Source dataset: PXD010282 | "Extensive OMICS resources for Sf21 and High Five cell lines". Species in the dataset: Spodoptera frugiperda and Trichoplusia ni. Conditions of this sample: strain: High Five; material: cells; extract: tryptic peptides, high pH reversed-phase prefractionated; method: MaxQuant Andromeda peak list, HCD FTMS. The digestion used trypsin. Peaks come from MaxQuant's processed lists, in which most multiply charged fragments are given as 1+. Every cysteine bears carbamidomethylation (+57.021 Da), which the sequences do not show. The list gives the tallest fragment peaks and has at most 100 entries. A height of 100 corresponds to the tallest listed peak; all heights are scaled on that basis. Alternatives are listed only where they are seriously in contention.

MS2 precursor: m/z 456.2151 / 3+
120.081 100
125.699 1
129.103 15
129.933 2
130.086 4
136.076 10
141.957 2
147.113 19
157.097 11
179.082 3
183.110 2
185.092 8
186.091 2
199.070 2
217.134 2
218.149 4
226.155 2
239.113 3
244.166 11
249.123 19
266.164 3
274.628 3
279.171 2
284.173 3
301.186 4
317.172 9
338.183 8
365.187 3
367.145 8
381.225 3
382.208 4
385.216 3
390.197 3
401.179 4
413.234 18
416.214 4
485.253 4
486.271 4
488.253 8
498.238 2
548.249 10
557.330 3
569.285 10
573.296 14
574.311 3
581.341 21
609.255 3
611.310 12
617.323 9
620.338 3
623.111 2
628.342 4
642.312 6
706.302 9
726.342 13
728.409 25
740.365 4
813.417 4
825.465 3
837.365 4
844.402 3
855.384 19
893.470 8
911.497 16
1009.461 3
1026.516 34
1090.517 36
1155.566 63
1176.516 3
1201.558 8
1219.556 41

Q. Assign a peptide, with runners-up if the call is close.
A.
1) FEDRLPEDM(ox)AK | almost certain, 99%

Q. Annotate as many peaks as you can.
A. 120.081 (imm(F)) | 129.103 (y1-H2O) | 130.086 (y1-NH3) | 147.113 (y1) | 218.149 (y2) | 249.123 (a2) | 274.628 (b4^2) | 301.186 (y3-CH4SO) | 365.187 (y3) | 401.179 (internal-EDR) | 416.214 (y4-CH4SO) | 488.253 (y8^2) | 548.249 (b4) | 609.255 (y5) | 642.312 (y6-CH4SO) | 706.302 (y6) | 740.365 (b6-H2O) | 911.497 (y8-CH4SO) | 1026.516 (y9-CH4SO) | 1090.517 (y9) | 1155.566 (y10-CH4SO) | 1201.558 (y10-H2O) | 1219.556 (y10)

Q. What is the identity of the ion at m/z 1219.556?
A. The ion observed at m/z 1219.556 is y10. It represents the last 10 residues (EDRLPEDMAK), charge 1+.

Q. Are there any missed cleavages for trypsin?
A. 1, namely after R4.